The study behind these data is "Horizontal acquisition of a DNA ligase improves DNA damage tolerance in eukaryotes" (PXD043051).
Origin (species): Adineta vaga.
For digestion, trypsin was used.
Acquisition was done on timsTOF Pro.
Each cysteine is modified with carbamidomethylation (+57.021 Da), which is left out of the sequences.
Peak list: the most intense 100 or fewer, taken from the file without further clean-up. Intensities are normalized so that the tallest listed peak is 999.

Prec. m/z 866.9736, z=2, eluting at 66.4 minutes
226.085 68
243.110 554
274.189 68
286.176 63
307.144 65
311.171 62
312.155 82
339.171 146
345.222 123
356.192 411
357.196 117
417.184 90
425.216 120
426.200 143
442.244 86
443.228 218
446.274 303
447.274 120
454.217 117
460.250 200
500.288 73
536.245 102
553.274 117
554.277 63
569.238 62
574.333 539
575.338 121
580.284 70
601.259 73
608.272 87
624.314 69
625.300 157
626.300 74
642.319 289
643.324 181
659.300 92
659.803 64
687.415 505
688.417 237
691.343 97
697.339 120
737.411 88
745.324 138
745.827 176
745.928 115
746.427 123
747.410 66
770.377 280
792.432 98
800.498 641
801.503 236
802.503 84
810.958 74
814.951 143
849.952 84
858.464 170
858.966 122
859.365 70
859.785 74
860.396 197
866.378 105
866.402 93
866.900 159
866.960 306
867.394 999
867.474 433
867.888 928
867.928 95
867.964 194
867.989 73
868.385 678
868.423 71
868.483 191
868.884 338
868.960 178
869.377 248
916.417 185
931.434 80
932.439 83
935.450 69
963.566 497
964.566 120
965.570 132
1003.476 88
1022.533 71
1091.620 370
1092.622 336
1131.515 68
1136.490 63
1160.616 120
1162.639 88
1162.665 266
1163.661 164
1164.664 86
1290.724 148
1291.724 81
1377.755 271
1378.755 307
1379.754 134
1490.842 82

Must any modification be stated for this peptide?
No modification to report.

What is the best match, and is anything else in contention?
{"NQISQAQYLLQTAVR": "99%"}

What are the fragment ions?
y7 = 800.50 | b2 = 243.11 | y5 = 574.33 | y6 = 687.42 | y8 = 963.57 | b3 = 356.19 | y9 = 1091.62 | y9+i = 1092.62 | y12+i = 1378.76 | y4 = 446.27 | b6 = 642.32 | b7 = 770.38 | y12 = 1377.76 | y10 = 1162.67 | y6+i = 688.42 | y7+i = 801.50 | b4 = 443.23 | b8-NH3 = 916.42 | b6+i = 643.32 | p-NH3(2+) = 858.46 | y10+i = 1163.66 | b6-NH3 = 625.30 | y11 = 1290.72 | b3-NH3 = 339.17 | b4-NH3 = 426.20 | y12+2i = 1379.75 | y8+2i = 965.57 | y3 = 345.22 | y13(2+)+i = 746.43 | p-NH3(2+)+i = 858.97 | y5+i = 575.34 | y4+i = 447.27 | y8+i = 964.57 | b4-H2O = 425.22 | b5-H2O = 553.27 | b3+i = 357.20 | y13(2+) = 745.93 | y13-NH3(2+) = 737.41 | y10+2i = 1164.66 | y7+2i = 802.50 | y13 = 1490.84 | y11+i = 1291.72 | b6-NH3+i = 626.30 | b6-H2O = 624.31 | b2-NH3 = 226.09 | y2 = 274.19 | b5-H2O+i = 554.28

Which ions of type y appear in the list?
y2, y3, y4, y5, y6, y7, y8, y9, y10, y11, y12 and y13.